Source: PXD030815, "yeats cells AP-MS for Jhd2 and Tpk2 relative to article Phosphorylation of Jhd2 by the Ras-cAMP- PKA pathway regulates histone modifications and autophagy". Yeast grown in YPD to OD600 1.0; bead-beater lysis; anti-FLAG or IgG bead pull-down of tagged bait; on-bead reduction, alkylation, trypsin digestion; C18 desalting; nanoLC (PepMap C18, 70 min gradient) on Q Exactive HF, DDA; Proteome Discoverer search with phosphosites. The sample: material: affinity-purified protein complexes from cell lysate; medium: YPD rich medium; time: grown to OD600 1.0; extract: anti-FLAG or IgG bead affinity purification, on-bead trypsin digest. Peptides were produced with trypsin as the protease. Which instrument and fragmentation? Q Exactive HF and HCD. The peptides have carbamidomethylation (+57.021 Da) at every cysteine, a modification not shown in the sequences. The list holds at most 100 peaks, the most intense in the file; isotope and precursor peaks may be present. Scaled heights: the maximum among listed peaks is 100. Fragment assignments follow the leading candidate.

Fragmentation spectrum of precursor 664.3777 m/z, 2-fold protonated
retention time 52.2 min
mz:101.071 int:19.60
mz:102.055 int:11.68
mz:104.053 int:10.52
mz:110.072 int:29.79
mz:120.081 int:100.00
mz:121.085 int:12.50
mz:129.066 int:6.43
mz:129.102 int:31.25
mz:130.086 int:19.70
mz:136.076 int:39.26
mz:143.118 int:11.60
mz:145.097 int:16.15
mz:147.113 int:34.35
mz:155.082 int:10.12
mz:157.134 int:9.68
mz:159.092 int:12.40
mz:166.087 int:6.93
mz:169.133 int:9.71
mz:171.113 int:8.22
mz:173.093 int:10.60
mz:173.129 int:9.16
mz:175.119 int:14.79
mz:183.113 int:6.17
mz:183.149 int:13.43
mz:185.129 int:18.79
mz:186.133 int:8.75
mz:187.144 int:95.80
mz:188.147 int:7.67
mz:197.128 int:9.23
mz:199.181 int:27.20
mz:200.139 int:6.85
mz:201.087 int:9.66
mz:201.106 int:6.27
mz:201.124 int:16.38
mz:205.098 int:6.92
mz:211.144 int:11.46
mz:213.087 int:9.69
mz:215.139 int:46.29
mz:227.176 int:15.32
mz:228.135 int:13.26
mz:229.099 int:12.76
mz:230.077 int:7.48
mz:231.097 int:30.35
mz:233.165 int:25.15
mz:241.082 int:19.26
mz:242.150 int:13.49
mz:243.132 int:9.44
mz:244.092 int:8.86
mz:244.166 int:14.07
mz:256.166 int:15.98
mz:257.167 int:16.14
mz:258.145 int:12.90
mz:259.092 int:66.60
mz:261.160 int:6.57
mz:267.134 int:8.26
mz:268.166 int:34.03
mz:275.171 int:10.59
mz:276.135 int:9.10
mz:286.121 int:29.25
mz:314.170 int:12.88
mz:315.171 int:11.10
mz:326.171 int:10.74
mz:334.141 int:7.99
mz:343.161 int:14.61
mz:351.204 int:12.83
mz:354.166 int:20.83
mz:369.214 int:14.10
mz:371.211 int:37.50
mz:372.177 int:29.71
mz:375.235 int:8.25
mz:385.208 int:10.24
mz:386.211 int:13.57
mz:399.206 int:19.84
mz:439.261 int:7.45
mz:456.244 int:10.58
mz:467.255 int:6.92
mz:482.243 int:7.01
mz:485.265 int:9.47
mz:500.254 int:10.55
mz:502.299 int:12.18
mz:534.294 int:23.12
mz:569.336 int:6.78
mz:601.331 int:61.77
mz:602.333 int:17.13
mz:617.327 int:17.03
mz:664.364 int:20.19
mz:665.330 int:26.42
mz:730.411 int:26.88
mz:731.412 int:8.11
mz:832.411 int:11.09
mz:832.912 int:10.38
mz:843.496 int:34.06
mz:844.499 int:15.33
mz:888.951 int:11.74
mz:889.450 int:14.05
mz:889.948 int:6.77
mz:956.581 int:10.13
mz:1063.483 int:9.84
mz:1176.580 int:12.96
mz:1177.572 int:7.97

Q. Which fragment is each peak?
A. 147.113 -> y1 | 275.171 -> y2 | 502.299 -> y4 | 617.327 -> y5 | 730.411 -> y6 | 843.496 -> y7 | 956.581 -> y8 | 259.092 -> b2 | 372.177 -> b3 | 485.265 -> b4 | 129.102 -> y1-H2O | 130.086 -> y1-NH3 | 258.145 -> y2-NH3 | 241.082 -> b2-H2O | 354.166 -> b3-H2O | 467.255 -> b4-H2O | 102.055 -> a1 | 231.097 -> a2 | 343.161 -> int(LDN) | 456.244 -> int(ILDN) | 101.071 -> Q immonium | 731.412 -> y6 M+1 | 844.499 -> y7 M+1

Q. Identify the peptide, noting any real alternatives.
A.
1. EELIILDNLQK 99%

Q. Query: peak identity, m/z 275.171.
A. m/z: 275.171 | Ion: y2 | Description: the last 2 residues (QK), charge 1+

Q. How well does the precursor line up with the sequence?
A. The error is +1.0 ppm, given a calculated m/z of 664.3770.

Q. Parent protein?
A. t-SNARE affecting a late Golgi compartment protein 2 (TLG2, Q08144), residues 153 to 163.